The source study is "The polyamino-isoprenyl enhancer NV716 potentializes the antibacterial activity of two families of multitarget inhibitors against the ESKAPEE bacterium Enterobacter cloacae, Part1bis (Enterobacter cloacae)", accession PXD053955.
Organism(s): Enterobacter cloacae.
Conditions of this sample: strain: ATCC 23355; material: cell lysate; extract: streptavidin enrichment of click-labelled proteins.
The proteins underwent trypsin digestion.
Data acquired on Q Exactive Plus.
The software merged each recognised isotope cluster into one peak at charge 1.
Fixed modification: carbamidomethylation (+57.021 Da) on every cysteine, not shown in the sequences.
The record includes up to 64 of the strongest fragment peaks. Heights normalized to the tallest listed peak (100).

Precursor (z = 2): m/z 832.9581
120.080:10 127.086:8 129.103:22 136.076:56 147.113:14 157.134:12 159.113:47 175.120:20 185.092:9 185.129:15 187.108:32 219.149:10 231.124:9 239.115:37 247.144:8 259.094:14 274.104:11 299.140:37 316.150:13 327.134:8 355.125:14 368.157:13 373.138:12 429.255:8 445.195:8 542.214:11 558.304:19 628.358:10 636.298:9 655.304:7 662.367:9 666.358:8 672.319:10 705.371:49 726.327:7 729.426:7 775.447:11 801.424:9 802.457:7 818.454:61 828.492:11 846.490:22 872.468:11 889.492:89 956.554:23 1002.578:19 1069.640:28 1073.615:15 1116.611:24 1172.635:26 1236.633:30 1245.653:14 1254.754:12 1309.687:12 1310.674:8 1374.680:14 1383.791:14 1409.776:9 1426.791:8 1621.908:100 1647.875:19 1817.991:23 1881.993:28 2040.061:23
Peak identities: {"175.120": "y1 +R", "729.426": "y6", "828.492": "y7 +V", "956.554": "y8 +Q", "1069.640": "y9 +L", "1426.791": "y12 +EGK[Carbamyl]", "239.115": "b2 +TH", "368.157": "b3 +E", "1409.776": "y12-NH3"}
Peptide matches: {"THEGK[Carbamyl]LQVELAQLR": "40%"}
Precursor neutral mass: 1663.902 Da